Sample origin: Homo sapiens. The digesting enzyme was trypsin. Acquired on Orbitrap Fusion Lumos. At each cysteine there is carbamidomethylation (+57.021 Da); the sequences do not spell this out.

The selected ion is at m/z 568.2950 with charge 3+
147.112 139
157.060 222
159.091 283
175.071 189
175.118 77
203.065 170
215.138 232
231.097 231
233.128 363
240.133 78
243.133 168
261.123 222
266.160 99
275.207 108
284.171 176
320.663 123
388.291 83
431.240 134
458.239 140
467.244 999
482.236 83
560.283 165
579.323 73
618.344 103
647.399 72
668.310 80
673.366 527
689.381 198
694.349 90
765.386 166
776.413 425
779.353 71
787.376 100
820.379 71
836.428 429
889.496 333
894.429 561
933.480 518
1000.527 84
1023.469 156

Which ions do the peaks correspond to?
147.112 -> y1, 275.207 -> y2, 388.291 -> y3, 618.344 -> y5, 689.381 -> y6, 776.413 -> y7, 889.496 -> y8, 1000.527 -> y9-NH3, 240.133 -> b2-H2O, 482.236 -> b4-H2O, 668.310 -> b5-H2O, 159.091 -> imm. W

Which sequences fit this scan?
1) EKNQWQLSADDLKK (prob. 0.99)